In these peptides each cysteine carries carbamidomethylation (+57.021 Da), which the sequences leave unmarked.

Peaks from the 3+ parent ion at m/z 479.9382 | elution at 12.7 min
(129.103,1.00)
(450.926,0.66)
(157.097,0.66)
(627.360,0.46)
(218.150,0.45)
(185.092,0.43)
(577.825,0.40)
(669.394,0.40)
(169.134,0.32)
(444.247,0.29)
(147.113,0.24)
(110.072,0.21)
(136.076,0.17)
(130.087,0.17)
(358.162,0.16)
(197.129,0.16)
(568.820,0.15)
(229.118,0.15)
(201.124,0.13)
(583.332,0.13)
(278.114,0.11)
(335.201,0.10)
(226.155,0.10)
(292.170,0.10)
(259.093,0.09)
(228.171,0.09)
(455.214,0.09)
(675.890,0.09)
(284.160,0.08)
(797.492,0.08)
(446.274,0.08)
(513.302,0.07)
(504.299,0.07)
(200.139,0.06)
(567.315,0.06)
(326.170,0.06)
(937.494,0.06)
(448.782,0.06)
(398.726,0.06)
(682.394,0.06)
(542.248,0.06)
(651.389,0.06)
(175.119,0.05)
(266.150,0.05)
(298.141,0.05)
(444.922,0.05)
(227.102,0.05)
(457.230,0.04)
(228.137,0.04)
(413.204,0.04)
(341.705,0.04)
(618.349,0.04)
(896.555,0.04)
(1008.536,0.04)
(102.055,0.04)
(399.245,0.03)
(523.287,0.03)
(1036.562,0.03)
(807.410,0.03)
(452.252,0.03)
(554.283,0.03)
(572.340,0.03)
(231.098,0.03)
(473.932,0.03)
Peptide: SPVEEVKPKPEAK
Confidence: high
Mods: none
Formula: C64H108N16O21
Calculated mass: 1436.7875 Da
Precursor error: +3.7 ppm
Bonds covered: 11 of 12
Protein match: Neurofilament medium polypeptide (Nefm, P08553)
Residues: 610-622
Protein's organism: Mus musculus
Precursor neutral mass: 1436.793 Da
Peaks accounted for: 102.055 = imm E; 129.103 = y1-H2O; 130.087 = y1-NH3; 147.113 = y1; 157.097 = a2; 169.134 = internal PV-CO; 185.092 = b2; 197.129 = internal PV; 200.139 = y2-H2O; 201.124 = y2-NH3; 218.150 = y2; 226.155 = internal KP; 227.102 = internal PE; 228.171 = internal VK; 229.118 = internal VE; 231.098 = internal EE-CO; 259.093 = internal EE; 266.150 = b3-H2O; 284.160 = b3; 298.141 = internal PEA; 326.170 = internal PVE; 335.201 = y6(2+); 358.162 = internal VEE; 399.245 = y7(2+); 413.204 = b4; 444.247 = y4; 448.782 = y8(2+); 450.926 = y12(3+); 452.252 = internal PKPE; 455.214 = internal PVEE; 457.230 = internal VEEV; 473.932 = precursor-H2O(3+); 504.299 = y9-H2O(2+); 513.302 = y9(2+); 523.287 = internal PKPEA; 542.248 = b5; 554.283 = internal PVEEV; 568.820 = y10-H2O(2+); 572.340 = y5; 577.825 = y10(2+); 618.349 = y11-H2O(2+); 627.360 = y11(2+); 651.389 = y6-H2O; 669.394 = y6; 675.890 = y12(2+); 797.492 = y7; 896.555 = y8

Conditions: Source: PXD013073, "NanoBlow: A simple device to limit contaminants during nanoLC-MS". This sample is of Mus musculus origin. Sample conditions: material: brain tryptic digest; dose: 500 ng peptide injected. Enzyme used for proteolysis: trypsin. Fragmentation: HCD; instrument: Q Exactive.